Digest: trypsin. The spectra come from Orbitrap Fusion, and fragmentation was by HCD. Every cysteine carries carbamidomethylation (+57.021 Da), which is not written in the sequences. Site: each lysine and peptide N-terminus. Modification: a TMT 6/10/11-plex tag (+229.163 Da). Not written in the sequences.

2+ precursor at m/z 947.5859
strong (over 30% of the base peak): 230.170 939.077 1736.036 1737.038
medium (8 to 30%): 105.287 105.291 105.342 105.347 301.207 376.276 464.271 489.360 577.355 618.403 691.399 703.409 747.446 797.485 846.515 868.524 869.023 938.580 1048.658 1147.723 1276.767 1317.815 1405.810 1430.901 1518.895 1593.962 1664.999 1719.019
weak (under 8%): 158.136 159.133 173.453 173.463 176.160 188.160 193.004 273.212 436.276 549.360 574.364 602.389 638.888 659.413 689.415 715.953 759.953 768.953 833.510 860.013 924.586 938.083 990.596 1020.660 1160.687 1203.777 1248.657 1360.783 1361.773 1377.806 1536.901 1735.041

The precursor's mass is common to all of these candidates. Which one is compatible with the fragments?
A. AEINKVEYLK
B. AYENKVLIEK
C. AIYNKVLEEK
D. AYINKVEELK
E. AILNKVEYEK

Answer: D
Counting the matched b and y ions gives 9 for A, 12 for B, 17 for C, 26 for D and 6 for E.

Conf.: near certain, 99%
Peak annotations: 376.28 = y1, 489.36 = y2, 618.40 = y3, 747.45 = y4, 846.52 = y5, 1203.78 = y6, 602.39 = y6++, 1317.82 = y7, 659.41 = y7++, 1430.90 = y8, 715.95 = y8++, 1593.96 = y9, 797.49 = y9++, 301.21 = b1, 464.27 = b2, 577.36 = b3, 691.40 = b4, 1048.66 = b5, 1147.72 = b6, 574.36 = b6++, 1276.77 = b7, 638.89 = b7++, 1405.81 = b8, 703.41 = b8++, 1518.90 = b9, 759.95 = b9++, 273.21 = a1, 436.28 = a2, 549.36 = a3, 1020.66 = a5, 938.58 = parent-H2O++, 939.08 = parent-NH3++, 230.17 = cleaved tag